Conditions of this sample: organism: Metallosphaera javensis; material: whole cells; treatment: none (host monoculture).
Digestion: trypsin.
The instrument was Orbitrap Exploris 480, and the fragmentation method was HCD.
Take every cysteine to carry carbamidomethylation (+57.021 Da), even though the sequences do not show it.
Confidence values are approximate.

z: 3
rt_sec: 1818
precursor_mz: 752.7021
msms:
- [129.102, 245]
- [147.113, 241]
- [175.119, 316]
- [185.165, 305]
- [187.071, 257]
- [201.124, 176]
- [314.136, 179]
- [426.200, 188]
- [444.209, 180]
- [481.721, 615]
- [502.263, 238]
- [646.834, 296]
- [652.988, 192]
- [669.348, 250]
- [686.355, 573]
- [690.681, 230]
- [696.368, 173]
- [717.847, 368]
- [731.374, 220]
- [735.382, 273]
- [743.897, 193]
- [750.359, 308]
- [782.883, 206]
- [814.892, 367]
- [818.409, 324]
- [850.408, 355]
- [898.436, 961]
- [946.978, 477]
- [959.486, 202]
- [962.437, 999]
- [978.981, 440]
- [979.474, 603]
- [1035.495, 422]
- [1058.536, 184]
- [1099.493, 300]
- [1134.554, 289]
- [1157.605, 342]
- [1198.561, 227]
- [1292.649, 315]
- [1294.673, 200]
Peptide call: ADIGSLAGHHVVHPDTM[Oxidation]AAANR (very high, 99%)
Precursor mass error: -0.9 ppm
Intensity explained: 77%
Backbone bonds with an ion: 12 of 21
Order taken from the database: A1-D2, G4-S5, G8-H9, H10-V11, T16-N21
Fragment annotation: y1 = 175.119, y7 = 750.359, y9 = 962.437, y9^2 = 481.721, y10 = 1099.493, y11 = 1198.561, y13^2 = 717.847, y15^2 = 814.892, y16^2 = 850.408, y19^2 = 978.981, y19^3 = 652.988, y20^3 = 690.681, b2 = 187.071, b5 = 444.209, b11 = 1058.536, b12 = 1157.605, b13 = 1294.673, b14^2 = 696.368, y7-CH4SO = 686.355, y10-CH4SO = 1035.495, y16-CH4SO^2 = 818.409, y17-NH3^2 = 898.436, y19-CH4SO^2 = 946.978, b5-H2O = 426.200, prec-CH4SO^3 = 731.374, internal-SL = 201.124, internal-PDT = 314.136, y19^2+i = 979.474